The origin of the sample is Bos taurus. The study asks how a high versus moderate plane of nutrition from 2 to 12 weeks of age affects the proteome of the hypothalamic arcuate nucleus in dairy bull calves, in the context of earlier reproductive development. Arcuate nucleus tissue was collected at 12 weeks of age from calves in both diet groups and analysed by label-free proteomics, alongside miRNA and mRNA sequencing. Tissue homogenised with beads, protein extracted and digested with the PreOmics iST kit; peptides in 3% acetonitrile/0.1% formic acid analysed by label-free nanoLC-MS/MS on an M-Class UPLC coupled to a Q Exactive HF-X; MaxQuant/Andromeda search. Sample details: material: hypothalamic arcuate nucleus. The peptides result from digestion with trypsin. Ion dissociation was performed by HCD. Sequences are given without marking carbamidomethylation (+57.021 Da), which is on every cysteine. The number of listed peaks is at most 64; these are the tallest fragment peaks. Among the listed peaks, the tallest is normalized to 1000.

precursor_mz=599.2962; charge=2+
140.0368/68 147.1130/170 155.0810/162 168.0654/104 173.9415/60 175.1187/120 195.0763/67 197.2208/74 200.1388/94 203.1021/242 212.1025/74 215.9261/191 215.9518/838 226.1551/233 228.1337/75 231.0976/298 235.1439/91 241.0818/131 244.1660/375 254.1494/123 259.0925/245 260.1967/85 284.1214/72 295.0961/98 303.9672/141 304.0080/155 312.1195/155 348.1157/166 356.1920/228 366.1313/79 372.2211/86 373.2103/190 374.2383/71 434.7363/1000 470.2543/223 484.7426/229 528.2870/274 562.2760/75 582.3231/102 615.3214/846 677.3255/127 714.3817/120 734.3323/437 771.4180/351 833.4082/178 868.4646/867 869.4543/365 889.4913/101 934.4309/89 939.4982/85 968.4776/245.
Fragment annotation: y1 175.1187, y6 528.2870, y7 615.3214, y8 714.3817, y9 771.4180, y10 868.4646, y10++ 434.7363, y11 939.4982, y11++ 470.2543, b2 259.0925, b2-H2O 241.0818, b3-H2O 312.1195, b11-H2O 934.4309, a2 231.0976, internal PG 155.0810, internal PGV 254.1494
Proposed sequence: EEAPGVSGPAGAR, 99%
PTMs: none
Calculated monoisotopic mass: 1196.5786 Da
Error: -0.6 ppm
Share of listed intensity explained: 46%
Bonds covered: 7 of 12
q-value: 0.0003
Protein: Thyroid receptor-interacting protein 6 (TRIP6, Q3SX26)
Species: Bos taurus
Precursor neutral mass: 1196.578 Da